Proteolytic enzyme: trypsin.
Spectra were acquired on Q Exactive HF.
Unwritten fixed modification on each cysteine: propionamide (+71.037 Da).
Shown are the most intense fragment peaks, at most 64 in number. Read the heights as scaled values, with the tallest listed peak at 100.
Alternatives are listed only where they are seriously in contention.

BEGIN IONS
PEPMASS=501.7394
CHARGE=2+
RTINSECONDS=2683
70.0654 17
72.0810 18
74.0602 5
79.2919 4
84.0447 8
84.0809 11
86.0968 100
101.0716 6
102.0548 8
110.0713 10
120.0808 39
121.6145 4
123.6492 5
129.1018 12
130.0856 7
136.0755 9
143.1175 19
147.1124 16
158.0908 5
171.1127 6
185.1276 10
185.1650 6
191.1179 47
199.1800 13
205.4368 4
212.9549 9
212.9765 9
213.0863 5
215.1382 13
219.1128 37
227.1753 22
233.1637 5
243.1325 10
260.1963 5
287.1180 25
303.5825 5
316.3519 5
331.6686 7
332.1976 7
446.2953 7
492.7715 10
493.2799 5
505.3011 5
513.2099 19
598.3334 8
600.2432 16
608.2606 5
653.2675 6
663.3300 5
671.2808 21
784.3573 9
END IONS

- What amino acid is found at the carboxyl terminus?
  Methionine, written M.

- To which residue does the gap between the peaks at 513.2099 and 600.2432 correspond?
  It works out to 87.0333, which fits serine (S) (residue mass 87.0320).

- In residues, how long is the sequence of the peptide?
  The peptide has 9 residues.

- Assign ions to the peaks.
  imm(L/I) 86.10; a2+ 191.12; imm(F) 120.08; b2+ 219.11; y2+ 287.12; y6+ 671.28; y4+ 513.21; imm(P) 70.07; y5+ 600.24; internal LA 185.13; imm(H) 110.07; y7+ 784.36; imm(E-H2O) 84.04; imm(E) 102.05; b3+ 332.20; y6-H2O+ 653.27

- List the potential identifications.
  AFLASPEHM
How sure: very high, 99%

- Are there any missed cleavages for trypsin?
  None present.

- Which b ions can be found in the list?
  b2 and b3.

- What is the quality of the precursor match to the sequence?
  From the calculated m/z, 501.7393, an error of +0.2 ppm follows.